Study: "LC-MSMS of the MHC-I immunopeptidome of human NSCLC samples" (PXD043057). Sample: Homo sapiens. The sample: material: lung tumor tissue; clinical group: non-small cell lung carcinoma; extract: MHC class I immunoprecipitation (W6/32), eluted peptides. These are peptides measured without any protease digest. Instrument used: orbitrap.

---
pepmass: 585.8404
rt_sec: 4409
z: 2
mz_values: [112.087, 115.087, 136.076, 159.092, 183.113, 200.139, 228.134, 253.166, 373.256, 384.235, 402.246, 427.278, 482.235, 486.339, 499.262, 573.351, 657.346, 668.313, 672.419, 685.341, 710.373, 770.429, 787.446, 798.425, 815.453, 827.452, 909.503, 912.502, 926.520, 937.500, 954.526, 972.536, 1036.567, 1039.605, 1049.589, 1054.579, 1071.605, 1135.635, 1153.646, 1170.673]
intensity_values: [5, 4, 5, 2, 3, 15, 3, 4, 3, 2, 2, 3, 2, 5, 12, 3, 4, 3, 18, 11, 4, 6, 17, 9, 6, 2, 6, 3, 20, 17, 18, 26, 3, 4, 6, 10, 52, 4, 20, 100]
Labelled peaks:
112.087,imm(R-17)
159.092,imm(W)
200.139,a(2)
228.134,b(2)
373.256,y(3)
384.235,b(3)
482.235,b(4)-17
486.339,y(4)
499.262,b(4)
657.346,a(5)
668.313,b(5)-17
672.419,y(5)
685.341,b(5)
770.429,a(6)
787.446,y(6)
798.425,b(6)
926.520,y(7)-17
937.500,b(7)-17
954.526,b(7)
1036.567,b(8)-17
1039.605,y(8)-17
1170.673,p
Assignment: NLRDWLRVV
Probability: 0.99
PTMs: none; Chemical formula: C53H87N17O13; Theoretical neutral mass: 1169.6669 Da; Precursor mass error: -0.6 ppm; Explained intensity: 63%; Neutral mass: 1169.666 Da; Order not shown by the fragments: N1-L2